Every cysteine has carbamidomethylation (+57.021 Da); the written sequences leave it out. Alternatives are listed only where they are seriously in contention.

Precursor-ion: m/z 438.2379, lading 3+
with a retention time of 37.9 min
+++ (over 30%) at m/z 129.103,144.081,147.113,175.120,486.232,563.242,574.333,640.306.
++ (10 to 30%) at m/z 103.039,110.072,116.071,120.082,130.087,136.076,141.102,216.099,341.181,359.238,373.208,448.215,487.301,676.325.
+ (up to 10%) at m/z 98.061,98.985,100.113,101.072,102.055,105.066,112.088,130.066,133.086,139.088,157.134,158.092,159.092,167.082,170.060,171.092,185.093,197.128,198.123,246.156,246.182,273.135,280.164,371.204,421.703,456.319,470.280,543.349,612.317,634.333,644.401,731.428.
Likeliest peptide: RVDDPGVSQLAR [0.99]
Theoretical neutral mass: 1311.6895 Da | Precursor error: +1.8 ppm | Explained intensity: 37% | Source protein: Heavy metal-associated isoprenylated plant protein 26 (HIPP26, Q9SZN7) | Organism: Arabidopsis thaliana | Stretches of unproven order: R1-D3, P5-G6
Identified fragments: 101.07 [imm(Q)], 112.09 [imm(R-NH3)], 158.09 [y1-NH3], 175.12 [y1], 246.16 [y2], 341.18 [internal-PGVS], 359.24 [y3], 371.20 [b3], 486.23 [b4], 487.30 [y4], 574.33 [y5], 640.31 [b6]

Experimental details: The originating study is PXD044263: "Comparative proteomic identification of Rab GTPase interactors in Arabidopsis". The sample was prepared from Arabidopsis thaliana. Recorded for this sample: strain: Col-0; material: roots; treatment: naphthyl acetic acid; dose: 5 µM; time: 3 days after treatment (17 days growth); medium: 0.3x Murashige and Skoog, 1% sucrose, liquid; extract: anti-GFP co-immunoprecipitation of crosslinked microsomes. Protein digestion was performed with trypsin. The spectra were recorded on Q Exactive.